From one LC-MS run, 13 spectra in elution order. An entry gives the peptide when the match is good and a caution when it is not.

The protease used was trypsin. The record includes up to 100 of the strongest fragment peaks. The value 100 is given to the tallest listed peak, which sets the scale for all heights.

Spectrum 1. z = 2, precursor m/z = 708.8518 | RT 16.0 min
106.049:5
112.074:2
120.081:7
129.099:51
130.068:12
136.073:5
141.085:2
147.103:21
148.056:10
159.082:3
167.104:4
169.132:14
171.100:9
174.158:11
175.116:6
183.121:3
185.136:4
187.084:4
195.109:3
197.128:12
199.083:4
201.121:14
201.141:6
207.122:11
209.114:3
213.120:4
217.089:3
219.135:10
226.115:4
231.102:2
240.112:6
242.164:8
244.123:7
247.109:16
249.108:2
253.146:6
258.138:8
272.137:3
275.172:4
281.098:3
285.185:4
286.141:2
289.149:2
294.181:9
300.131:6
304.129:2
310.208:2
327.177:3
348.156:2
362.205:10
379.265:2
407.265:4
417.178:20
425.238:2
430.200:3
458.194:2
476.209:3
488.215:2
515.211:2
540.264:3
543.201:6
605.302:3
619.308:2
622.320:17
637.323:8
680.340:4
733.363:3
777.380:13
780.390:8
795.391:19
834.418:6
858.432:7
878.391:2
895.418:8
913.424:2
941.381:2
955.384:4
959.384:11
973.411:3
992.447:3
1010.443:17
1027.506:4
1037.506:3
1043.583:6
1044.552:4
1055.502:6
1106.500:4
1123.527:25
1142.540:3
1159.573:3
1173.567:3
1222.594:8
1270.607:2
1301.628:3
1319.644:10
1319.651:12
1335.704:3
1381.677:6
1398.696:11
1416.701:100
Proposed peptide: PPVIDDASPYSQK
Certainty: 99%
Theoretical neutral mass: 1415.6933 Da; Precursor error: -3.0 ppm; Bond coverage: 10 of 12
Assigned peaks: {"136.073": "Y immonium", "275.172": "y2", "294.181": "b3", "348.156": "SPY internal", "362.205": "y3", "407.265": "b4", "425.238": "PVID internal", "540.264": "PVIDD internal", "619.308": "b6-H2O", "622.320": "y5", "637.323": "b6", "777.380": "b8-H2O", "780.390": "y7", "795.391": "b8", "878.391": "y8-NH3", "895.418": "y8", "1010.443": "y9", "1027.506": "a10", "1055.502": "b10", "1106.500": "y10-NH3", "1123.527": "y10", "1142.540": "b11", "1222.594": "y11", "1270.607": "b12", "1301.628": "y12-H2O", "1319.651": "y12", "1416.701": "precursor"}

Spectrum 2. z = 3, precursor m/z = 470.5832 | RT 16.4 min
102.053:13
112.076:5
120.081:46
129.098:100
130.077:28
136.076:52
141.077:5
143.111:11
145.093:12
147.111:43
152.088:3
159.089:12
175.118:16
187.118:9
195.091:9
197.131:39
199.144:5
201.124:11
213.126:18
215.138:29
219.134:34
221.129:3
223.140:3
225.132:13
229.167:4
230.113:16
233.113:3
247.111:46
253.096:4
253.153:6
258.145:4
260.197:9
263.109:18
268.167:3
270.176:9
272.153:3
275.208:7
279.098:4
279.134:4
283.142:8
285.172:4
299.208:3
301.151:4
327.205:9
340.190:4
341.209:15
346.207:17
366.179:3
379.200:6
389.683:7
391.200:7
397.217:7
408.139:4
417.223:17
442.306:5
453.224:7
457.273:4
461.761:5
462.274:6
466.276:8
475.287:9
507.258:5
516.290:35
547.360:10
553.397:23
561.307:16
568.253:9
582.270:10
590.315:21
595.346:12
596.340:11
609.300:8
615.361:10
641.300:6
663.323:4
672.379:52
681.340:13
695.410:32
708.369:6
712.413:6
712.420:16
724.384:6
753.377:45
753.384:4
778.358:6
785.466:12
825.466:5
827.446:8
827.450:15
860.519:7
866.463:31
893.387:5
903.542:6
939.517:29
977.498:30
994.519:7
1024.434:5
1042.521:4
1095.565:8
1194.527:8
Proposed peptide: ELATQIYDEAKK with an M+1 precursor
Certainty: 99%
Theoretical neutral mass: 1407.7246 Da; Bond coverage: 8 of 11
Assigned peaks: {"102.053": "a1", "136.076": "Y immonium", "147.111": "y1", "215.138": "a2", "275.208": "y2", "283.142": "ATQ-H2O internal", "301.151": "ATQ internal", "408.139": "YDE internal", "457.273": "y4-H2O", "475.287": "y4", "590.315": "y5", "753.377": "y6", "866.463": "y7", "977.498": "y8-NH3", "994.519": "y8", "1095.565": "y9"}

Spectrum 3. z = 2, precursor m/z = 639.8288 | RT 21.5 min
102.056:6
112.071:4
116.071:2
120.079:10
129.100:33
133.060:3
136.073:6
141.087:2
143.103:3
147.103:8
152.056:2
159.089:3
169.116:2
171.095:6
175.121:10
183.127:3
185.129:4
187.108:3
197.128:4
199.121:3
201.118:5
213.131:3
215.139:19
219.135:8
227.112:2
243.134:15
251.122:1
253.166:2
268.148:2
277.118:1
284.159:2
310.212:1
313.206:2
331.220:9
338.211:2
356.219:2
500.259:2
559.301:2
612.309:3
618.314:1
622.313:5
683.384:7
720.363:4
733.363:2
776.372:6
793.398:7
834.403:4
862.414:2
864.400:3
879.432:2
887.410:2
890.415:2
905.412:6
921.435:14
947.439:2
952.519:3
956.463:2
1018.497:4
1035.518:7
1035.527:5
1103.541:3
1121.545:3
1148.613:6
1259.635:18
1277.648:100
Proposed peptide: ELLEFEADRR with an M+1 precursor
Certainty: 99%
Theoretical neutral mass: 1276.6412 Da; Bond coverage: 6 of 9
Assigned peaks: {"102.056": "a1", "120.079": "F immonium", "175.121": "y1", "215.139": "a2", "243.134": "b2", "331.220": "y2", "338.211": "b3-H2O", "356.219": "b3", "500.259": "y4-NH3", "776.372": "y6-NH3", "793.398": "y6", "905.412": "y7-NH3", "947.439": "b8", "1018.497": "y8-NH3", "1035.518": "y8", "1103.541": "b9", "1148.613": "y9", "1277.648": "precursor"}

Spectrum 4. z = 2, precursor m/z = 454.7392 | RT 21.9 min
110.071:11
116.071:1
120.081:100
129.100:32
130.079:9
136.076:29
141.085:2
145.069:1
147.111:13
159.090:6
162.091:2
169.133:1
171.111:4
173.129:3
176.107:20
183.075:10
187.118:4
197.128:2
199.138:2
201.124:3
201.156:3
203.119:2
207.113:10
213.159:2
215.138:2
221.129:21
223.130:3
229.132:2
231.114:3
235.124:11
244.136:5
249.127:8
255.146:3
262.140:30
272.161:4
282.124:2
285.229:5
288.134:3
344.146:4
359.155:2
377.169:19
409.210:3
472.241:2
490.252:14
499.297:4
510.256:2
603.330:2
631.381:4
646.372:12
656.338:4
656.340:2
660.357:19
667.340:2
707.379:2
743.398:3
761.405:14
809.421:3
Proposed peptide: FTGILN[+0.9840]DK
Certainty: 99%
Theoretical neutral mass: 907.4651 Da; Precursor error: -1.4 ppm; Bond coverage: 7 of 7
Assigned peaks: {"120.081": "F immonium", "147.111": "y1", "221.129": "a2", "231.114": "b2-H2O", "249.127": "b2", "262.140": "y2", "272.161": "TGI internal", "288.134": "b3-H2O", "344.146": "LN[+0.9840]D internal", "359.155": "y3-H2O", "377.169": "y3", "472.241": "y4-H2O", "490.252": "y4", "603.330": "y5", "660.357": "y6", "743.398": "y7-H2O", "761.405": "y7"}

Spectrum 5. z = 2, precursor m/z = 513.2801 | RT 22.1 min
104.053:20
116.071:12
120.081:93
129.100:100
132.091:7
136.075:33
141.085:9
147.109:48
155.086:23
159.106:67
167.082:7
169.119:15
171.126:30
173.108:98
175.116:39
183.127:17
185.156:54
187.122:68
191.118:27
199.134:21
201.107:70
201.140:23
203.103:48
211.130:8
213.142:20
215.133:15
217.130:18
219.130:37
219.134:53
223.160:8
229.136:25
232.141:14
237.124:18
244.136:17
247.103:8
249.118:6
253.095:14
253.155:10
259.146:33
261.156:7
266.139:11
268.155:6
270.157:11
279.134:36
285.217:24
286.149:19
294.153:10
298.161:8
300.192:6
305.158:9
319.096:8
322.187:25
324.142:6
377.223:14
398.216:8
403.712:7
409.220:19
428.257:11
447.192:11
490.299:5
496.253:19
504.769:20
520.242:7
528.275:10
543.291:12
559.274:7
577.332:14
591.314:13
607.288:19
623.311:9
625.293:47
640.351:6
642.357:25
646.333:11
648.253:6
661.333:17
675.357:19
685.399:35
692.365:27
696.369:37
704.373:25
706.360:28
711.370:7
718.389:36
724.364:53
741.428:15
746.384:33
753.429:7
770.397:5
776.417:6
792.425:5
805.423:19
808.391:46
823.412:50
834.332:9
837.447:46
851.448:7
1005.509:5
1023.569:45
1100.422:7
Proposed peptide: SVIVTDSFR with an M+2 precursor
Certainty: 90%
Theoretical neutral mass: 1022.5397 Da; Bond coverage: 5 of 8
Assigned peaks: {"120.081": "F immonium", "300.192": "b3", "305.158": "y2-NH3", "322.187": "y2", "409.220": "y3", "607.288": "y5-H2O", "625.293": "y5", "724.364": "y6", "837.447": "y7"}

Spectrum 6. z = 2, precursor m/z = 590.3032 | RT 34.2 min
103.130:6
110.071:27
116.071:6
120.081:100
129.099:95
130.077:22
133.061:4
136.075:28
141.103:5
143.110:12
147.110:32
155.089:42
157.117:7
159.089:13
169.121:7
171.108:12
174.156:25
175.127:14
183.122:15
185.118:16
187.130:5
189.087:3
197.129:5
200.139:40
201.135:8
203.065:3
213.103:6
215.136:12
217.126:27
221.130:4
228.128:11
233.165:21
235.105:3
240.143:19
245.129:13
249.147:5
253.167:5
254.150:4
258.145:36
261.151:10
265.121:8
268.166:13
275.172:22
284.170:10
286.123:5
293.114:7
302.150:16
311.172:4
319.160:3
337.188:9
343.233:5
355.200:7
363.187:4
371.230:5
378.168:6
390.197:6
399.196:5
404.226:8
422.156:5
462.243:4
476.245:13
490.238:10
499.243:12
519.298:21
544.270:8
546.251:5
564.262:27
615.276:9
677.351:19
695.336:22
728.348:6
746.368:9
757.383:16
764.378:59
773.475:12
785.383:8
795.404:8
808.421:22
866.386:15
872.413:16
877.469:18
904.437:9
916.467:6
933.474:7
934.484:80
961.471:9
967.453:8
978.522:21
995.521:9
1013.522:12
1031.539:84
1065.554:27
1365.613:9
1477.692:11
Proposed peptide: FPGLSLSSDQK with an M+1 precursor
Certainty: 90%
Theoretical neutral mass: 1177.5979 Da; Bond coverage: 9 of 10
Assigned peaks: {"120.081": "F immonium", "147.110": "y1", "245.129": "b2", "258.145": "y2-NH3", "268.166": "PGL internal", "275.172": "y2", "302.150": "b3", "355.200": "PGLS internal", "371.230": "GLSL internal", "390.197": "y3", "546.251": "y5-H2O", "564.262": "y5", "677.351": "y6", "746.368": "y7-H2O", "764.378": "y7", "877.469": "y8", "904.437": "b9", "916.467": "y9-H2O", "934.484": "y9", "1013.522": "y10-H2O", "1031.539": "y10"}

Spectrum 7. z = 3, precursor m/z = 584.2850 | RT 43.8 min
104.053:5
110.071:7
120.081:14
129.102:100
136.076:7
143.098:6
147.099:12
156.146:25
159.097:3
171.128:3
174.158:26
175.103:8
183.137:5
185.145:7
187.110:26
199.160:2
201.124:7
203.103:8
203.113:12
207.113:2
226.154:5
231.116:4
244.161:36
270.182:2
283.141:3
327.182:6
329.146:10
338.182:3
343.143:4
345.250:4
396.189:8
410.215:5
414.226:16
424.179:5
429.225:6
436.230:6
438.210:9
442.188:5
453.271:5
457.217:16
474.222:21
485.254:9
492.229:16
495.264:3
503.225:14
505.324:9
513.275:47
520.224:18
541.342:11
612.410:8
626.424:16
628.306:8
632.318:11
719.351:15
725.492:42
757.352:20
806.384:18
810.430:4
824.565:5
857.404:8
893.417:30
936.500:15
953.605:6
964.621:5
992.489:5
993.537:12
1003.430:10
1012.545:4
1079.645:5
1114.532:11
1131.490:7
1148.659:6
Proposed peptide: DGKPVMEVSSSFFYR with an M+2 precursor
Certainty: 99%
Theoretical neutral mass: 1747.8240 Da; Bond coverage: 8 of 14
Assigned peaks: {"104.053": "M immonium", "120.081": "F immonium", "136.076": "Y immonium", "283.141": "b3-H2O", "338.182": "y2", "438.210": "y7-H2O^2+", "485.254": "y3", "628.306": "b6", "632.318": "y4", "719.351": "y5", "757.352": "b7", "806.384": "y6", "893.417": "y7", "992.489": "y8"}

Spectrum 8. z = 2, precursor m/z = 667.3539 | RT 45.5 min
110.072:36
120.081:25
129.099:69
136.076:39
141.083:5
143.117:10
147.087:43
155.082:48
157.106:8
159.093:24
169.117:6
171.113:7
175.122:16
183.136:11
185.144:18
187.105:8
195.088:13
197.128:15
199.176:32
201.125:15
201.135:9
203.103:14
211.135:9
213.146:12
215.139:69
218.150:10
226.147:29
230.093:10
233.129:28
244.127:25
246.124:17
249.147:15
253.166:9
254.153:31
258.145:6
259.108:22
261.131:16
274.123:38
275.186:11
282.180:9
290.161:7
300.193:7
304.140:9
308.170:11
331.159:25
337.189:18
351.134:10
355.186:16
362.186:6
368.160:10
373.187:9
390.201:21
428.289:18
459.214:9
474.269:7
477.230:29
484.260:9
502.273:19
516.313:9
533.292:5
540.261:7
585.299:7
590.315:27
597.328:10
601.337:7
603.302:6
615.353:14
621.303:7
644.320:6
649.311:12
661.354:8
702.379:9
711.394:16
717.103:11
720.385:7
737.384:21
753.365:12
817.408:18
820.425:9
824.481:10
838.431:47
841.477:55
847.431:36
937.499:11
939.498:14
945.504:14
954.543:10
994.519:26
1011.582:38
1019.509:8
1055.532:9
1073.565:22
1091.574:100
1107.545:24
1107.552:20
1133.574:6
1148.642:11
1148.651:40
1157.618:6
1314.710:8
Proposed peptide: ELPGVTFLSNKQ[+0.9840]
Certainty: 85%
Competing matches: ELPGVTFLSN[+0.9840]KQ (prob. 10%)
Theoretical neutral mass: 1332.6925 Da; Precursor error: +0.5 ppm; Bond coverage: 8 of 11
Assigned peaks, assuming the first: {"120.081": "F immonium", "215.139": "a2", "258.145": "y2-H2O", "390.201": "y3", "477.230": "y4", "590.315": "y5", "597.328": "b6", "615.353": "PGVTFL internal", "737.384": "y6", "820.425": "y7-H2O", "838.431": "y7", "937.499": "y8", "994.519": "y9", "1073.565": "y10-H2O", "1091.574": "y10"}

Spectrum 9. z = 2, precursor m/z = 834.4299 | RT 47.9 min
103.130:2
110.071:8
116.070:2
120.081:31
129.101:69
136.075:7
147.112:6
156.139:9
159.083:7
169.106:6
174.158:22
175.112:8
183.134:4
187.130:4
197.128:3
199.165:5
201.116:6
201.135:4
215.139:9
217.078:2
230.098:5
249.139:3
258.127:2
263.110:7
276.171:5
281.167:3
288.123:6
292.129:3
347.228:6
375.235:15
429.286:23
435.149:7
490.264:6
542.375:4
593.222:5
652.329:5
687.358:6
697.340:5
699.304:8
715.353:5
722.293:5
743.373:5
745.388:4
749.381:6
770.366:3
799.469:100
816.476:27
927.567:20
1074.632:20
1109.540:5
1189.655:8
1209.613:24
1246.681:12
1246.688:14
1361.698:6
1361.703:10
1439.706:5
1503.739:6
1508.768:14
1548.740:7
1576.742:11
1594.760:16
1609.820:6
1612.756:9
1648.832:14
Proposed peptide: GTFDGDFKPLVDSIR with an M+1 precursor
Certainty: 99%
Theoretical neutral mass: 1665.8362 Da; Bond coverage: 10 of 14
Assigned peaks: {"120.081": "F immonium", "375.235": "y3", "435.149": "FDGD internal", "490.264": "y4", "593.222": "b6", "799.469": "y7", "927.567": "y8", "1074.632": "y9", "1189.655": "y10", "1246.681": "y11", "1361.703": "y12", "1508.768": "y13", "1609.820": "y14"}

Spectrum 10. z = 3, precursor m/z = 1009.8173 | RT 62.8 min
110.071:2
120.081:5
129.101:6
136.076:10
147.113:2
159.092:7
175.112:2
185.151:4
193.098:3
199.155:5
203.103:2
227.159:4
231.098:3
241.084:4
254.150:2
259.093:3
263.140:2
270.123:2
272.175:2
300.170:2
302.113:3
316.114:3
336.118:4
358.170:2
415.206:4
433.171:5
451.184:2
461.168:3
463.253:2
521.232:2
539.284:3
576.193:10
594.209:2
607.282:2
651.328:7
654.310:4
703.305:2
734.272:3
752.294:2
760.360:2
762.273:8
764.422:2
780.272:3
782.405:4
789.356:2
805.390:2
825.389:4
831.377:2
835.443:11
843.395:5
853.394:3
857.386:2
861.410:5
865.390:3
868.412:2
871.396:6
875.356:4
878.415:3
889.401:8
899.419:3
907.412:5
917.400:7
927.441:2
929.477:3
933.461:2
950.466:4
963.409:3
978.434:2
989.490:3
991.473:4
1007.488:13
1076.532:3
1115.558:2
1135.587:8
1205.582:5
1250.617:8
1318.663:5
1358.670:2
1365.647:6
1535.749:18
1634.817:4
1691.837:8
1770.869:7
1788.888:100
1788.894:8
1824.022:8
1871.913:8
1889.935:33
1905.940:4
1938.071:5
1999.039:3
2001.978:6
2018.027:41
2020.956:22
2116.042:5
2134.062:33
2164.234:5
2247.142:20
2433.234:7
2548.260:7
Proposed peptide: EEGYDWLIMTPGVGLDDKGDALGQQYR with an M+1 precursor
Certainty: 99%
Theoretical neutral mass: 3025.4128 Da; Bond coverage: 19 of 26
Assigned peaks: {"136.076": "Y immonium", "159.092": "W immonium", "231.098": "a2", "241.084": "b2-H2O", "254.150": "PGV internal", "259.093": "b2", "272.175": "WL-CO internal", "300.170": "WL internal", "302.113": "DW internal", "316.114": "b3", "336.118": "GYD internal", "461.168": "b4-H2O", "539.284": "PGVGLD internal", "576.193": "b5-H2O", "594.209": "b5", "651.328": "y5", "762.273": "b6-H2O", "835.443": "y7", "875.356": "b7-H2O", "950.466": "y8", "989.490": "y9-H2O", "1007.488": "y9", "1115.558": "y21-NH3^2+", "1135.587": "y10", "1250.617": "y11", "1365.647": "y12", "1535.749": "y14", "1634.817": "y15", "1691.837": "y16", "1770.869": "y17-H2O", "1788.888": "y17", "1871.913": "y18-H2O", "1889.935": "y18", "2020.956": "y19", "2116.042": "y20-H2O", "2134.062": "y20", "2247.142": "y21", "2433.234": "y22", "2548.260": "y23"}

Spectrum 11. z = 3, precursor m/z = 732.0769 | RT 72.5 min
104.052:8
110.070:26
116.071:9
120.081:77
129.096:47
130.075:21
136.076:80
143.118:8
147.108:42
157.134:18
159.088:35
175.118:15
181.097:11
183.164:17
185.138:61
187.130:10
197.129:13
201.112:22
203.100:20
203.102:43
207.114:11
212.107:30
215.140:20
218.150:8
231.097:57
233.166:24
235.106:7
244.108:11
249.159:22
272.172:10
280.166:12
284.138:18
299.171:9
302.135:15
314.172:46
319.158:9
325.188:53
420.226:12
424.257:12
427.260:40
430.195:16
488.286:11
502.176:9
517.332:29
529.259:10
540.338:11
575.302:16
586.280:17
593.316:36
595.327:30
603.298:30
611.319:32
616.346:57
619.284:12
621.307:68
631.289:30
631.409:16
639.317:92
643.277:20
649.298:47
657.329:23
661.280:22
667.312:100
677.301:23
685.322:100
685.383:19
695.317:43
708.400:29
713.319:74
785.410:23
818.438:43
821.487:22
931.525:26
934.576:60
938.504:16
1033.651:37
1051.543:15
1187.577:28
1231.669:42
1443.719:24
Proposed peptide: LAELIPNLVN[+0.9840]GQLTTPVSWK
Certainty: 70%
Competing matches: LAELIPN[+0.9840]LVNGQLTTPVSWK (prob. 15%)
Assigned peaks, assuming the first: {"157.134": "a2", "314.172": "b3", "420.226": "y3", "427.260": "b4", "540.338": "b5", "616.346": "y5", "657.329": "y12-NH3^2+", "818.438": "y7", "931.525": "y8"}

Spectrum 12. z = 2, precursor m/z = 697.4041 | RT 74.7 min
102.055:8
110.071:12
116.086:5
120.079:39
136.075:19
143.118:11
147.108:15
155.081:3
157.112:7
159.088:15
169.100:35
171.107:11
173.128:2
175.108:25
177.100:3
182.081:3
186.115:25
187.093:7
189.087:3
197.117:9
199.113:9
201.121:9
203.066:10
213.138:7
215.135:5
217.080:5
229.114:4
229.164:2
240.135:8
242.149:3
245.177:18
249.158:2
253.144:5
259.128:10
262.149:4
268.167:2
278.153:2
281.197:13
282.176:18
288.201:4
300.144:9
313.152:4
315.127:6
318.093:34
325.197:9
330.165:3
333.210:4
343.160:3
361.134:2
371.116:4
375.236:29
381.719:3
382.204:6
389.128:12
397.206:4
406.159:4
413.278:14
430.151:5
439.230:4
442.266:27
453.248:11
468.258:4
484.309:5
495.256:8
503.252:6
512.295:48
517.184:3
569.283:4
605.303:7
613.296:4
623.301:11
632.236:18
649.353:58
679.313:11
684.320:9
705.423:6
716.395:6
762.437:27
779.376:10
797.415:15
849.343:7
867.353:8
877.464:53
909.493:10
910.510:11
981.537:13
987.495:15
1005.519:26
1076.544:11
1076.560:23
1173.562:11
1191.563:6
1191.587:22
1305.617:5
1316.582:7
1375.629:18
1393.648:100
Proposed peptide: AVANVNDIIAPALI
Certainty: 40%
Assigned peaks: {"143.118": "a2", "242.149": "b3", "413.278": "y4", "484.309": "y5", "684.320": "b7", "797.415": "b8", "910.510": "b9", "981.537": "b10"}

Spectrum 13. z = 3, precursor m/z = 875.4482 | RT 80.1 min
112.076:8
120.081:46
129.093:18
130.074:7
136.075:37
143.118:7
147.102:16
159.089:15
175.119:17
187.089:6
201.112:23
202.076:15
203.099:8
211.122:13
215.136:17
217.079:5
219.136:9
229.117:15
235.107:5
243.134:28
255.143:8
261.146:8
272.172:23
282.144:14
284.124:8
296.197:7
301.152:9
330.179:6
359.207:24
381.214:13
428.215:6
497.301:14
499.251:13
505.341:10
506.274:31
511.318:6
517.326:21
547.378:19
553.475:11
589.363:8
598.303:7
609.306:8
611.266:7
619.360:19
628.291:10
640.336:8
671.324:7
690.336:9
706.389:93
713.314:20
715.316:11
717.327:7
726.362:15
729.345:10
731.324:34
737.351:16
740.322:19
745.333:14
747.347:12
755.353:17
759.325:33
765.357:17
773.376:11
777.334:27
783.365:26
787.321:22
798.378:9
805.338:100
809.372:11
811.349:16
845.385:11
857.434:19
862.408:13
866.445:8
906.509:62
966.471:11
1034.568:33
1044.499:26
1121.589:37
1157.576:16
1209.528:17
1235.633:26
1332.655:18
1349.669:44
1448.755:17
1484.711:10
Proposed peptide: LEANAESFLSIVNNSQTVSIFSPR with an M+1 precursor
Certainty: 99%
Theoretical neutral mass: 2622.3289 Da; Bond coverage: 18 of 23
Assigned peaks: {"120.081": "F immonium", "175.119": "y1", "215.136": "a2", "235.107": "SF internal", "243.134": "b2", "255.143": "y2-NH3", "272.172": "y2", "359.207": "y3", "428.215": "b4", "499.251": "b5", "506.274": "y4", "609.306": "y11-H2O^2+", "611.266": "b6-NH3", "619.360": "y5", "628.291": "b6", "706.389": "y6", "715.316": "b7", "862.408": "b8", "906.509": "y8", "1034.568": "y9", "1044.499": "b10-H2O", "1121.589": "y10", "1157.576": "b11-H2O", "1235.633": "y11", "1332.655": "y12-NH3", "1349.669": "y12", "1448.755": "y13", "1484.711": "b14-H2O"}